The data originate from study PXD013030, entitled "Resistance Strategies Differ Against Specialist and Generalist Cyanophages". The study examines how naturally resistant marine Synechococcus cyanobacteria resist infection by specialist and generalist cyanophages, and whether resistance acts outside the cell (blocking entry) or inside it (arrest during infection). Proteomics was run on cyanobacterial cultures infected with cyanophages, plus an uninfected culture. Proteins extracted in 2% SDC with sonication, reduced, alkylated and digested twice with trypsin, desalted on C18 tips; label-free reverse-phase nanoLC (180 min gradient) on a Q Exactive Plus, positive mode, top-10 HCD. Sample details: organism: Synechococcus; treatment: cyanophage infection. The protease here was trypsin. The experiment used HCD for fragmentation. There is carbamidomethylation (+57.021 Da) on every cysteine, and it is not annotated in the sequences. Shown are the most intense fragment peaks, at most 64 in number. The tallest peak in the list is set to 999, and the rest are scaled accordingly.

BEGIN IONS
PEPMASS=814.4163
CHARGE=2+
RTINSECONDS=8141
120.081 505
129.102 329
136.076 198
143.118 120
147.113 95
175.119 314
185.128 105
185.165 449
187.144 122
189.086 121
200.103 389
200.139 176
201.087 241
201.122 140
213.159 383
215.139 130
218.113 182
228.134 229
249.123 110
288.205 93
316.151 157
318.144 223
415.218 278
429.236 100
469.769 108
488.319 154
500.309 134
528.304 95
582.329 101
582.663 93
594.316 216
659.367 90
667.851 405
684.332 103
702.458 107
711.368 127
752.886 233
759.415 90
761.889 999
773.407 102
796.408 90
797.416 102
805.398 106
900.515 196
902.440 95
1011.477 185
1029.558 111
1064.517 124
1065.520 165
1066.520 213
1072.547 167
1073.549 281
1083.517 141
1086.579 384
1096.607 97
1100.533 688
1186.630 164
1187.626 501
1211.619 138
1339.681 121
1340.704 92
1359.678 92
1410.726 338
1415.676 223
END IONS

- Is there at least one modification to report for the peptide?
  No, nothing to report.

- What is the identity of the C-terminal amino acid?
  Alanine (A).

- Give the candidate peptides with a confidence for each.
  VLSDLPSRLDDQAQA
ID confidence: 0.99

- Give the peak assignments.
  185.165 -> a(2), 200.103 -> y(2)-H2O, 201.087 -> y(2)-NH3, 213.159 -> b(2), 218.113 -> y(2), 316.151 -> int LSD, 415.218 -> b(4), 429.236 -> int LSDL, 500.309 -> a(5), 528.304 -> b(5), 684.332 -> int PSRLDD, 1083.517 -> y(10)-NH3, 1096.607 -> b(10), 1100.533 -> y(10), 1211.619 -> b(11), 1339.681 -> b(12), 1410.726 -> b(13), 1415.676 -> y(13)

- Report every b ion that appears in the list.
  b2, b4, b5, b10, b11, b12 and b13.

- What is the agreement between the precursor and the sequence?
  Calculation gives m/z 814.4179, hence an error of -2.0 ppm.

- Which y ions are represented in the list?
  y2, y10 and y13.

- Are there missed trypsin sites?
  The sequence shows 1: after R8.